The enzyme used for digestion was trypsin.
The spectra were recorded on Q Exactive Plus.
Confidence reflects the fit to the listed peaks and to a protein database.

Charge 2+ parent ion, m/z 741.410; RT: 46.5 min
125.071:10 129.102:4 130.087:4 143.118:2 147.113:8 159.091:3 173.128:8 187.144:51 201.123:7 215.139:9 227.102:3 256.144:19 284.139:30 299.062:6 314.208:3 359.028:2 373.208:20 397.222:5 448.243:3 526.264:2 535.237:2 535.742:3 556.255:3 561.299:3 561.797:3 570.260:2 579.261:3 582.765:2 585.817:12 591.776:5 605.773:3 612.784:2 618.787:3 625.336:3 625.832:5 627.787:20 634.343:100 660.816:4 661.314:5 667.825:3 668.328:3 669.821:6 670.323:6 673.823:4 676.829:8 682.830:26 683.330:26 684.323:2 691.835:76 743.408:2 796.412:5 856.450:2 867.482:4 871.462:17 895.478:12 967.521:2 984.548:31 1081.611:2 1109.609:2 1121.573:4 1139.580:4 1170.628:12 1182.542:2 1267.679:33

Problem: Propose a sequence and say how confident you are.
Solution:
1) TIPWLENRVPEK, probability 99%

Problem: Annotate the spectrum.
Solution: 129.102 y_1-18; 130.087 y_1-17; 147.113 y_1; 159.091 imm(W); 187.144 a_2; 215.139 b_2; 227.102 PE internal; 256.144 PW-28 internal; 284.139 PW internal; 373.208 y_3; 397.222 IPW internal; 526.264 PWLE internal; 585.817 y_9^2; 625.336 y_10-18^2; 625.832 y_10-17^2; 634.343 y_10^2; 796.412 PWLENR internal; 871.462 y_7; 967.521 y_8-17; 984.548 y_8; 1081.611 a_9; 1109.609 b_9; 1170.628 y_9; 1267.679 y_10

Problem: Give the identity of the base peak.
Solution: m/z 634.343 is due to y_10^2, that is, the last 10 residues (PWLENRVPEK), charge 2+.

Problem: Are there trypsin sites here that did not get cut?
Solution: 1, after R8.

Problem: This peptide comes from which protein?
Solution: Actinin alpha 4 S homeolog isoform X2 (actn4.S, A0A8J1LN98), residues 305 to 316; the same sequence is also encoded elsewhere (other genes: 3).

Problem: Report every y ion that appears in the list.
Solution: y1, y3, y7, y8, y9 and y10.